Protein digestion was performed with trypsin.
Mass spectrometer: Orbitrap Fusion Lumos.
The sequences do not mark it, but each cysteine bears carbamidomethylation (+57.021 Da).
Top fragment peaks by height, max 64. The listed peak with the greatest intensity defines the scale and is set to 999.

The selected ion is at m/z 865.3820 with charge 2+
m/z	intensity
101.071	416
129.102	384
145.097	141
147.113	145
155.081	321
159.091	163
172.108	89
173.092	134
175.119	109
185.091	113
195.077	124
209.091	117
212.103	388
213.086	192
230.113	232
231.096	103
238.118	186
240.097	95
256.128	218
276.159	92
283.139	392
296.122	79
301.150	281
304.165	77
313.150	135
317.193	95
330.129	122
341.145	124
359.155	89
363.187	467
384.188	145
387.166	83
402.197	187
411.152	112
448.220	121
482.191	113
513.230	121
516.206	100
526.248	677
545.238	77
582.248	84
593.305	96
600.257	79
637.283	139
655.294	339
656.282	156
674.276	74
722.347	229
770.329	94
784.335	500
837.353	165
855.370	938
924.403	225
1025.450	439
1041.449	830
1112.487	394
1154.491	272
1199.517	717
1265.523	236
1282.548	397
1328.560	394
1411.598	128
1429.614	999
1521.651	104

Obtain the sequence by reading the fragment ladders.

The precursor has m/z 865.3820 and charge 2+, which gives a neutral mass of 1728.749 Da.

y ions: C-terminus first, starting mass water plus a proton (19.018):
y1 147.113: +128.095 = K
y2 276.159: +129.046 = E
y3 363.187: +87.028 = S
y4 526.248: +163.061 = Y
y5 655.294: +129.046 = E
y6 784.335: +129.041 = E
y7 855.370: +71.035 = A
y8 1041.449: +186.079 = W
y9 1112.487: +71.038 = A
y10 1199.517: +87.030 = S
y11 1328.560: +129.043 = E
y12 1429.614: +101.054 = T
Step from the final y ion to the whole peptide (MH+): 300.14 = an open gap

b series, N-terminal end first, starting from the mass of a proton (1.007):
b2 173.092: +172.085 = possibly A + T
b3 301.150: +128.058 = Q
b4 402.197: +101.047 = T

Result: <gap 172.085>QTESAWAEEYSEK, incomplete where a mass is shown.

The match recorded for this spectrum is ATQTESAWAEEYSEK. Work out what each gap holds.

- AT: calculated 172.085, observed 172.085
The peptide's calculated mass is 1728.748 Da.

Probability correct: 0.99
Interpreted peaks:
101.071,imm. Q
129.102,y1-H2O
145.097,a2
147.113,y1
155.081,b2-H2O
159.091,imm. W
173.092,b2
212.103,int TQ-H2O
213.086,int TE-H2O
230.113,int TQ
231.096,int TE
276.159,y2
283.139,b3-H2O
301.150,b3
330.129,int AEE
341.145,int QTE-H2O
359.155,int QTE
363.187,y3
384.188,b4-H2O
387.166,int WAE
402.197,b4
513.230,b5-H2O
516.206,int WAEE
526.248,y4
600.257,y10^2
637.283,y5-H2O
655.294,y5
770.329,y13-H2O^2
784.335,y6
837.353,y7-H2O
855.370,y7
1041.449,y8
1112.487,y9
1199.517,y10
1328.560,y11
1411.598,y12-H2O
1429.614,y12